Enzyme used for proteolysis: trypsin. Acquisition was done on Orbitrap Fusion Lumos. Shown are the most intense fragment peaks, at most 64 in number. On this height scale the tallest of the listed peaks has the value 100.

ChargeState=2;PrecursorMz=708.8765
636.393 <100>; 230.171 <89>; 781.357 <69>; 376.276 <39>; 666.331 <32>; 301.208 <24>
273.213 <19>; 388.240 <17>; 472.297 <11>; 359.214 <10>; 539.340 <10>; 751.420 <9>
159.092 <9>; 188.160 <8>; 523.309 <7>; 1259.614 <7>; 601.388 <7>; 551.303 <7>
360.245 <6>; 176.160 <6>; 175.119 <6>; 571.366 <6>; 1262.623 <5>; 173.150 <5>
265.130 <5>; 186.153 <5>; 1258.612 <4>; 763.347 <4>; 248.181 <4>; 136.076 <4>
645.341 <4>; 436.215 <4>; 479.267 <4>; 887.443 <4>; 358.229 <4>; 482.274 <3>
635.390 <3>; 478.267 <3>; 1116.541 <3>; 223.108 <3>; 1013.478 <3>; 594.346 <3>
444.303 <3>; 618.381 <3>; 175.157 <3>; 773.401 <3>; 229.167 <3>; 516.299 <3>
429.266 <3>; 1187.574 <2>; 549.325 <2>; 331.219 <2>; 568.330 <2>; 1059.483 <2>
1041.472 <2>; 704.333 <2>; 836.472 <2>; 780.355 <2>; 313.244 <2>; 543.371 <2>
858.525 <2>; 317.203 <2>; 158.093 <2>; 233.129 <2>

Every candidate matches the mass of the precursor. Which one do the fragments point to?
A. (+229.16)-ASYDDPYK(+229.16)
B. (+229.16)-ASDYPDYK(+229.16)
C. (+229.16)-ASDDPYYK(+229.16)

Answer: A
Matched b and y ions by option: 11 for A, 8 for B and 6 for C.

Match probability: 99%
Peak labels: 136.076 = imm. Y | 230.171 = cleaved tag | 273.213 = a1 | 301.208 = b1 | 360.245 = a2 | 376.276 = y1 | 388.240 = b2 | 523.309 = a3 | 539.340 = y2 | 551.303 = b3 | 618.381 = y3-18 | 636.393 = y3 | 666.331 = b4 | 751.420 = y4 | 763.347 = b5-18 | 781.357 = b5 | 1013.478 = a7 | 1041.472 = b7 | 1116.541 = y7